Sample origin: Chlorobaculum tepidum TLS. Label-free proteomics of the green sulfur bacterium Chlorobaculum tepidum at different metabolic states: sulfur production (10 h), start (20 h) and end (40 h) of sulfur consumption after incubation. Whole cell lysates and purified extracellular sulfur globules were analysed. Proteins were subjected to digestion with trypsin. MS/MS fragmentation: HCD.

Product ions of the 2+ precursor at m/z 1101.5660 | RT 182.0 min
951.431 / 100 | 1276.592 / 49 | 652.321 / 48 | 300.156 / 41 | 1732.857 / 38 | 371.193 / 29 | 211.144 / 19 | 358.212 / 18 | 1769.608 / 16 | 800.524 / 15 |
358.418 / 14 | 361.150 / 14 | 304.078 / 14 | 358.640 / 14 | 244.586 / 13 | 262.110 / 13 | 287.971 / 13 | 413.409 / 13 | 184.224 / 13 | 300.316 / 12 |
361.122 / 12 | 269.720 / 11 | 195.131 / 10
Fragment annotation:
mz,ion
652.321,y5
951.431,y8 +PSD
1276.592,y11 +PLD
1732.857,y15
300.156,b3 +AVE
371.193,b4 +A
211.144,int. PL
358.212,int. PLF
Putative IDs:
* AVEAVPLFVPLDPSDGWSFR (0.90)
PTMs: none | Calculated mass: 2201.1157 Da | Precursor mass error: +0.8 ppm | Explained intensity: 63% | Bonds covered: 6 of 19 | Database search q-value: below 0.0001 | Source protein: Aminotransferase (aspC-2, Q8KCN2) | Residues: 131-150 | Measured neutral mass: 2201.117 Da | Residues the ladder does not order: A1-E3, P6-V9, P10-D12, P13-D15, G16-R20